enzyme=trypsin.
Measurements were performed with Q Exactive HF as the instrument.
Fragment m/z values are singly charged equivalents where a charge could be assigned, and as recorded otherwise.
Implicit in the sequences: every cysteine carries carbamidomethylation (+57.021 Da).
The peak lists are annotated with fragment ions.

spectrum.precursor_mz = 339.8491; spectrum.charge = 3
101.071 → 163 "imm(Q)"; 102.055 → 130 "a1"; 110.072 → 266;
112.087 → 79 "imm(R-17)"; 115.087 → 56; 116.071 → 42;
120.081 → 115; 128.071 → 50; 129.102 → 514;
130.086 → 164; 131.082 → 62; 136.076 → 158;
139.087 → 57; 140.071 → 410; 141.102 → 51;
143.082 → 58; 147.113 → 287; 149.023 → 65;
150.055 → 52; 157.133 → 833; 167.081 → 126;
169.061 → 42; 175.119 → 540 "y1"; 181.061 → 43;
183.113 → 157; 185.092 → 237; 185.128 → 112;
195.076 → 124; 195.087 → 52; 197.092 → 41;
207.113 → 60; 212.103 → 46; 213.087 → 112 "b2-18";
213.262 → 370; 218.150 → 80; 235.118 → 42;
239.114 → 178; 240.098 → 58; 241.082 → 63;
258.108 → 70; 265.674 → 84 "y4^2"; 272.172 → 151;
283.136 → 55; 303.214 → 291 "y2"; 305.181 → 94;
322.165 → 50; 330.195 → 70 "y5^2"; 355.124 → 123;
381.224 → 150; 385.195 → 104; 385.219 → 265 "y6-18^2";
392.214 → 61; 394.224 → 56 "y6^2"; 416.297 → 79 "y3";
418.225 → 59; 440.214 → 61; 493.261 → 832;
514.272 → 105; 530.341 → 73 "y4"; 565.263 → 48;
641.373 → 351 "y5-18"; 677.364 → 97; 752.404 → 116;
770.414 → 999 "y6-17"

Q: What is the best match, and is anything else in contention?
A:
1) ETQENIKR (99%)

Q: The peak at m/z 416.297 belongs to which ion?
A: That peak, m/z 416.297, is y3: the last 3 residues (IKR), charge 1+.

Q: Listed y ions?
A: y1, y2, y3, y4, y5 and y6.